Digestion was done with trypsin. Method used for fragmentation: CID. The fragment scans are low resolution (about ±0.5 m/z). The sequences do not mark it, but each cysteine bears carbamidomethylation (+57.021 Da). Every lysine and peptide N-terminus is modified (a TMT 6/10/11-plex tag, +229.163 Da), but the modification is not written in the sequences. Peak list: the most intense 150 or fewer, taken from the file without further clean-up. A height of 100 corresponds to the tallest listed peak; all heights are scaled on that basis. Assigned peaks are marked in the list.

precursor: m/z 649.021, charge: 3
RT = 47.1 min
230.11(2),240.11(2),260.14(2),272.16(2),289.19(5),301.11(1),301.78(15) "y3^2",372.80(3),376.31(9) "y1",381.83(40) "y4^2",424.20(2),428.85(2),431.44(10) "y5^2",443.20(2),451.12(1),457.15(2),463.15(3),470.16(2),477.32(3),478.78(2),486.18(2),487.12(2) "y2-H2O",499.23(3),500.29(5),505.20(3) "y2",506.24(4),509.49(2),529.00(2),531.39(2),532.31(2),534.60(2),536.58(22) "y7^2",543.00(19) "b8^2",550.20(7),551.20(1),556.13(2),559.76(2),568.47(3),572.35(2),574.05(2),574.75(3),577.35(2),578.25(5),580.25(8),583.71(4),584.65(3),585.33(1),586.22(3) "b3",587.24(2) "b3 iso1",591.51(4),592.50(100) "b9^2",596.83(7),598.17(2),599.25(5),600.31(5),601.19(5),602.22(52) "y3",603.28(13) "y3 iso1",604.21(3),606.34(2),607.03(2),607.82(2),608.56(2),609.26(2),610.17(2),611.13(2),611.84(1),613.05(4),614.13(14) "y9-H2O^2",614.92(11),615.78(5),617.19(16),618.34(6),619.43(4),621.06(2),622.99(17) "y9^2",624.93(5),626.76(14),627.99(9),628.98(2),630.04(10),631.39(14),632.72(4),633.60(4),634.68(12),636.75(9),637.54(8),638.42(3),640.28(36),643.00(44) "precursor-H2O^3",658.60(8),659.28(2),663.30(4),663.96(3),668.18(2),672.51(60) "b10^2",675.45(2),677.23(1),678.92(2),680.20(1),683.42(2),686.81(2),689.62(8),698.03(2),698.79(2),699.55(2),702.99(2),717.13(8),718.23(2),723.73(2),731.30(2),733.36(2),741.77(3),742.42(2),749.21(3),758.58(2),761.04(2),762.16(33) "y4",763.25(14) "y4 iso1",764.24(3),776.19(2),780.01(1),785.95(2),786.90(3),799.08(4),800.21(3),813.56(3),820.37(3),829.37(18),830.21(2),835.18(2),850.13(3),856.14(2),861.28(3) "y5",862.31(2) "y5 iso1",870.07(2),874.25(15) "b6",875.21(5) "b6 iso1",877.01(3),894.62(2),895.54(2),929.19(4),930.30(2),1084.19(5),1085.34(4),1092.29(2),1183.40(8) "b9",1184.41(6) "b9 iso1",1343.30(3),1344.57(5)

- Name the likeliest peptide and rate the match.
  VQENSSPLVCPEK
ID confidence: 99%

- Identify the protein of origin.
  tRNA N(3)-cytidine methyltransferase METTL2 (Mettl2, Q8BMK1), residues 54 to 66.

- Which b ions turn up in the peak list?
  b3, b6, b8, b9 and b10.